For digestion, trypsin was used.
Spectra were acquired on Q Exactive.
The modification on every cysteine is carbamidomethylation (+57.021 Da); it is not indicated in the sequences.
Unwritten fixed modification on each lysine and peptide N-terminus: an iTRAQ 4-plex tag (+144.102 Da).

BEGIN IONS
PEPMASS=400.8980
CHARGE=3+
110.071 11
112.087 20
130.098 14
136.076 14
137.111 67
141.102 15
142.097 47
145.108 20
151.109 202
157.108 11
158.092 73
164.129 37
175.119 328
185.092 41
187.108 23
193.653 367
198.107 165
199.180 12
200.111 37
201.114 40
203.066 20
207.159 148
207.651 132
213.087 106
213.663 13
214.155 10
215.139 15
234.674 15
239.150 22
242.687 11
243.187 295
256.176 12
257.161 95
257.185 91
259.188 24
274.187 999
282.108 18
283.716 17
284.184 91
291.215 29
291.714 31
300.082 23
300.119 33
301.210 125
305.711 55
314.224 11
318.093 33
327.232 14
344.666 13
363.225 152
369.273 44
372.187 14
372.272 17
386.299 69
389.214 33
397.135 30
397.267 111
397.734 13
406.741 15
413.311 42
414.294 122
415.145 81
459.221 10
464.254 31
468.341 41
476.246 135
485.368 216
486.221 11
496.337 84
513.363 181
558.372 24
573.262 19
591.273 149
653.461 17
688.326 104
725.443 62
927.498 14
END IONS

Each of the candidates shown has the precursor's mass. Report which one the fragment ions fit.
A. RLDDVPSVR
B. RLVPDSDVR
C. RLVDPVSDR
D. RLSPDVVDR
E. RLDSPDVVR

B (RLVPDSDVR). Matched b and y ions per candidate: 8 for A, 19 for B, 12 for C, 7 for D and 8 for E.

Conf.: 99%
What each peak is: {"y1 +R": 175.119, "y2 +V": 274.187, "y3 +D": 389.214, "y4 +S": 476.246, "y5 +D": 591.273, "y6 +P": 688.326, "y6^2": 344.666, "b1 +R": 301.210, "b1^2": 151.109, "b2 +L": 414.294, "b2^2": 207.651, "b3 +V": 513.363, "b3^2": 257.185, "b4^2 +P": 305.711, "b5 +D": 725.443, "b5^2": 363.225, "b6^2 +S": 406.741, "b7 +D": 927.498, "b7^2": 464.254, "y1-H2O": 157.108, "y1-NH3": 158.092, "y2-H2O": 256.176, "y2-NH3": 257.161, "y3-NH3": 372.187, "y4-NH3": 459.221, "y5-H2O": 573.262, "b2-NH3": 397.267, "b3-NH3": 496.337, "b6-H2O^2": 397.734, "a2": 386.299, "a3": 485.368, "int PD-CO": 185.092, "int DS": 203.066, "int PD": 213.087, "int PDS-H2O": 282.108, "int DSD-H2O": 300.082, "int PDS": 300.119, "int DSD": 318.093, "int PDSD": 415.145, "imm. R-NH3": 112.087, "cleaved tag": 145.108}